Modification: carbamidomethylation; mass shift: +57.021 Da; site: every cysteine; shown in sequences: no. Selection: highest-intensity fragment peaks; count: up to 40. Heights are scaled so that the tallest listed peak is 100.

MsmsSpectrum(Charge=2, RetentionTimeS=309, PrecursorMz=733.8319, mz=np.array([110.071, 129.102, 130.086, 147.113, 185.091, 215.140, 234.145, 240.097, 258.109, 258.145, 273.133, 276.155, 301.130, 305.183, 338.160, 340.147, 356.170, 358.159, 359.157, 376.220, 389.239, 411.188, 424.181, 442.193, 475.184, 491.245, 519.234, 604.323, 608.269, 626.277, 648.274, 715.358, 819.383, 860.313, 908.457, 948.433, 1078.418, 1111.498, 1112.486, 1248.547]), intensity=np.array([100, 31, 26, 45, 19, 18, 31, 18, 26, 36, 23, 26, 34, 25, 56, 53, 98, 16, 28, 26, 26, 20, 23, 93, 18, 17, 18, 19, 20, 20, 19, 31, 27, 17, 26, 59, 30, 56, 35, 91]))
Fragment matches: 110.071 = imm(H) | 356.170 = b3 | 1248.547 = y10 | 948.433 = y8 | 1111.498 = y9 | 338.160 = b3-H2O | 340.147 = internal DLE-H2O | 147.113 = y1 | 258.145 = y2-H2O | 301.130 = internal HY | 129.102 = y1-H2O | 1078.418 = b9 | 819.383 = y7 | 130.086 = y1-NH3 | 276.155 = y2 | 389.239 = y3 | 273.133 = internal HY-CO | 648.274 = b5 | 519.234 = b4 | 358.159 = internal DLE
Proposed sequence: AFHYESNNDLEK (0.99)
Error: +1.3 ppm
Backbone bonds with an ion: 7 of 11
Measured neutral mass: 1465.649 Da
Stretches of unproven order: A1-F2, S6-D9

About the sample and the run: Sample conditions: material: cells. Protease used: trypsin. Instrument = Orbitrap Fusion Lumos.